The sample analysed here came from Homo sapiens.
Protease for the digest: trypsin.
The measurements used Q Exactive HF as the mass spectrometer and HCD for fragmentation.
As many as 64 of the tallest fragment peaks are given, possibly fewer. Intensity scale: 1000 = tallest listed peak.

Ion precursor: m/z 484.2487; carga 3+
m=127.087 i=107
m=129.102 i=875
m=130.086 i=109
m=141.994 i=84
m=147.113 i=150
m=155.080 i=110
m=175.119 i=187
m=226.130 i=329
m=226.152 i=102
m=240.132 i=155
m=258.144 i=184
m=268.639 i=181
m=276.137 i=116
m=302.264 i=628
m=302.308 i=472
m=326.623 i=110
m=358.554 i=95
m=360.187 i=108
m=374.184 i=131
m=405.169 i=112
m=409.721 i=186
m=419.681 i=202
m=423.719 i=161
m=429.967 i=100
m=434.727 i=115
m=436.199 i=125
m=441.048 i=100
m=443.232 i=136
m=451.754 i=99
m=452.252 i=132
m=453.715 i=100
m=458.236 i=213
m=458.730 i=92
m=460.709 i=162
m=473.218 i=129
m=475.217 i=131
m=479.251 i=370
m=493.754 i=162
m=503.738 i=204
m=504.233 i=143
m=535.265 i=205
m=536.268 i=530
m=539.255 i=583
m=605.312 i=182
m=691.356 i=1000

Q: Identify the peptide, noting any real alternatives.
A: GRQHGPNVC(+57.02)AVQK
Match probability: 99%

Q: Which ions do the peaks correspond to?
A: [(147.113, "y1"), (605.312, "y5"), (409.721, "y7++"), (458.236, "y8++"), (479.251, "b4"), (240.132, "b4++"), (536.268, "b5"), (268.639, "b5++"), (374.184, "b7++"), (423.719, "b8++"), (503.738, "b9++"), (539.255, "b10++"), (129.102, "y1-H2O"), (130.086, "y1-NH3"), (258.144, "y2-NH3")]

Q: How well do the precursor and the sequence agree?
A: m/z calculated: 484.2492. Resulting error: -1.1 ppm.